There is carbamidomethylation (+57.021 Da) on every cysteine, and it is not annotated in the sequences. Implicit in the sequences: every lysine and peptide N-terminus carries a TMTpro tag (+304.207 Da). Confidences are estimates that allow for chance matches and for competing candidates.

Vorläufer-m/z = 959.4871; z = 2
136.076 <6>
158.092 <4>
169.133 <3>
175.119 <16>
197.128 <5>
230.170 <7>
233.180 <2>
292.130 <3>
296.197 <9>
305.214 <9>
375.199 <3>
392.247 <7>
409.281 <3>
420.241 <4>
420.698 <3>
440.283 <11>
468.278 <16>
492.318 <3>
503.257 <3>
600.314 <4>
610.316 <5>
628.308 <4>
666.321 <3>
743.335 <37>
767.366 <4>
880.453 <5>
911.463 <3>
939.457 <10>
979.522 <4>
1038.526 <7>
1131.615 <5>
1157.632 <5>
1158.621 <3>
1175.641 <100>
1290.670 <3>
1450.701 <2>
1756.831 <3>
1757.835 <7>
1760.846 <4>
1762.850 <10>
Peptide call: YCDPVVLTYQAER [0.99]
Modified residues: only the fixed ones
Elemental formula: C79[13C]7H133N19[15N]2O26S
Share of listed intensity explained: 83%
Bond coverage: 10 of 12
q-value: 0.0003
Protein: CCR4-NOT transcription complex, subunit 1 (Cnot1, G3V7M0)
Residues: 1540-1552
Species: Rattus norvegicus
Order not fixed by the main ion series: P4-V5, A11-E12
Interpreted peaks: 136.08: Imm-Y | 158.09: y1-NH3 | 169.13: PV-CO internal | 175.12: y1 | 197.13: PV internal | 292.13: YQ internal | 296.20: PVV internal | 305.21: whole tag | 375.20: y3 | 409.28: PVVL internal | 440.28: a1 | 468.28: b1 | 503.26: y4 | 600.31: a2 | 628.31: b2 | 666.32: y5 | 743.34: b3 | 767.37: y6 | 880.45: y7 | 911.46: a5 | 939.46: b5 | 979.52: y8 | 1038.53: b6 | 1157.63: y10-H2O | 1158.62: y10-NH3 | 1175.64: y10 | 1290.67: y11 | 1450.70: y12

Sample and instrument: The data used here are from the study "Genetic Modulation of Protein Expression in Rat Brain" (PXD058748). Source organism: Rattus norvegicus. Sample details: material: whole brain. The protease here was trypsin. For these measurements the instrument was Orbitrap Fusion and fragmentation was done by HCD.